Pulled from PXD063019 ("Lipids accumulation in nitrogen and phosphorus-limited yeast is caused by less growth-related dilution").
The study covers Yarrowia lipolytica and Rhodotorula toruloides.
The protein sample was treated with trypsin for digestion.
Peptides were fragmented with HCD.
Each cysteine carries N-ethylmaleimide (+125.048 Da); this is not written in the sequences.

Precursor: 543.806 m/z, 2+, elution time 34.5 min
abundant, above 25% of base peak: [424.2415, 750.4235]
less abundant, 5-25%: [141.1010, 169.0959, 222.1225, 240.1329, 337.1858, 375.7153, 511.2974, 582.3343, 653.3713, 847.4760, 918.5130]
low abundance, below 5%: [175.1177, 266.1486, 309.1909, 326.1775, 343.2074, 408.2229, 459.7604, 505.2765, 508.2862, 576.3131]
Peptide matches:
* APAPPAAPAPAR: 0.99
Modified residues: none | Chemical formula: C49H79N15O13 | Calculated mass: 1085.5982 Da | Bond coverage: 9 of 11 | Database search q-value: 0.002 | Observed mass: 1085.597 Da | Cleavage: one end was not made by the enzyme
Peak labels: 175.1177 -> y1+ | 343.2074 -> y3+ | 511.2974 -> y5+ | 582.3343 -> y6+ | 653.3713 -> y7+ | 750.4235 -> y8+ | 375.7153 -> y8++ | 847.4760 -> y9+ | 424.2415 -> y9++ | 918.5130 -> y10+ | 459.7604 -> y10++ | 508.2862 -> y11++ | 169.0959 -> b2+ | 240.1329 -> b3+ | 337.1858 -> b4+ | 505.2765 -> b6+ | 576.3131 -> b7+ | 326.1775 -> y3-NH3+ | 222.1225 -> b3-H2O+ | 141.1010 -> a2+ | 309.1909 -> a4+ | 266.1486 -> internal PAP | 408.2229 -> internal PAAPA